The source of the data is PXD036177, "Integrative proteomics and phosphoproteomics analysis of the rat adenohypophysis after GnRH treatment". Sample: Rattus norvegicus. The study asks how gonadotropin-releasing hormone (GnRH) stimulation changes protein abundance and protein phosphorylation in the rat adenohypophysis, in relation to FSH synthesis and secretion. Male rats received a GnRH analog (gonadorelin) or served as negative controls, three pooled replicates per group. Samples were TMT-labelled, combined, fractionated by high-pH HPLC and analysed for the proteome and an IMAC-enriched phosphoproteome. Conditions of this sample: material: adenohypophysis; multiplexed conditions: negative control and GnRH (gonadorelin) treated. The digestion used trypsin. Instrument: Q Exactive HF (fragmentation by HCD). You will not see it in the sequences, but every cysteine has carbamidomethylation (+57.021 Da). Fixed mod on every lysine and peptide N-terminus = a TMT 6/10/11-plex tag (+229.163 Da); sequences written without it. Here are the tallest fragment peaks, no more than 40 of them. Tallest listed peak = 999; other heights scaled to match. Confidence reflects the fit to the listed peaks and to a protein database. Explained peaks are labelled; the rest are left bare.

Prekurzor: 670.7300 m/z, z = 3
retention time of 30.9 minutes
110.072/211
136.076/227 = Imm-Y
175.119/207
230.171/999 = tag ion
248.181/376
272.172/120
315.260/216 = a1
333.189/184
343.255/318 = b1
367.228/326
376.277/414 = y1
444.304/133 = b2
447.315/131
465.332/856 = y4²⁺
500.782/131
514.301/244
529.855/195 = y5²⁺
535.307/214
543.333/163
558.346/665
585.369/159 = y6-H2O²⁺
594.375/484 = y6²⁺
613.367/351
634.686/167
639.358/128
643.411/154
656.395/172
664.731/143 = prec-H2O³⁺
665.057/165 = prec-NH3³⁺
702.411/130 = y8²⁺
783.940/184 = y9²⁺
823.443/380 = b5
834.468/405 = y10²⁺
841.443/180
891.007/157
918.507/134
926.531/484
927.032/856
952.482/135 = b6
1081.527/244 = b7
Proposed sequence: ITYTDEEPVKK - very strong
Modifications: only the fixed ones
Elemental formula: C83[13C]12H155N16[15N]3O27
Calculated mass: 2009.1653 Da
Precursor error: +1.4 ppm
Intensity explained: 50%
Backbone bonds with an ion: 7 of 10
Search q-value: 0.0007
Species: Rattus norvegicus
Measured neutral mass: 2009.168 Da